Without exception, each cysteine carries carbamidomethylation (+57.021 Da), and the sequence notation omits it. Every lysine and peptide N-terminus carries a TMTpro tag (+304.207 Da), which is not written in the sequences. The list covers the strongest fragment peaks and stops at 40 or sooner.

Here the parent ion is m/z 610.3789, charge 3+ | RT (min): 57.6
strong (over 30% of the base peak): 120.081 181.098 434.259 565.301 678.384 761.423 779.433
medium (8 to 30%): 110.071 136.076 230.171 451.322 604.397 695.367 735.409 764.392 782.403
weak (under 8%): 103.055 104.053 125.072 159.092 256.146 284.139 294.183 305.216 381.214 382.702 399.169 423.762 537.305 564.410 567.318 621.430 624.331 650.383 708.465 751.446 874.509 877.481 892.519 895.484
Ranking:
#1 DFGASLLLSGLK | high, 90%
Theoretical neutral mass: 1828.0955 Da; Precursor mass error: +10.6 ppm; Intensity explained: 34%; Cleavages seen: 9 of 11; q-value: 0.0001; From protein: Small ribosomal subunit protein mS27 (Mrps27, Q8BK72); Organism: Mus musculus; Measured neutral mass: 1828.115 Da
Peak labels: 120.081 imm. F, 305.216 intact tag, 451.322 y1, 564.410 y2, 567.318 b2, 604.397 y3-NH3, 621.430 y3, 624.331 b3, 695.367 b4, 708.465 y4, 764.392 b5-H2O, 782.403 b5, 877.481 b6-H2O, 895.484 b6

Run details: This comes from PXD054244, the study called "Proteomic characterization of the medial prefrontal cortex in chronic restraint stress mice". The sample material stems from Mus musculus. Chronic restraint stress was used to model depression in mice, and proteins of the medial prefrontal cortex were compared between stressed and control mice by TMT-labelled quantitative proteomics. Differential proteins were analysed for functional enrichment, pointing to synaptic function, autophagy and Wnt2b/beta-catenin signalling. Experimental condition: material: medial prefrontal cortex. Cleavage enzyme: trypsin. Data were collected on Orbitrap Fusion Lumos.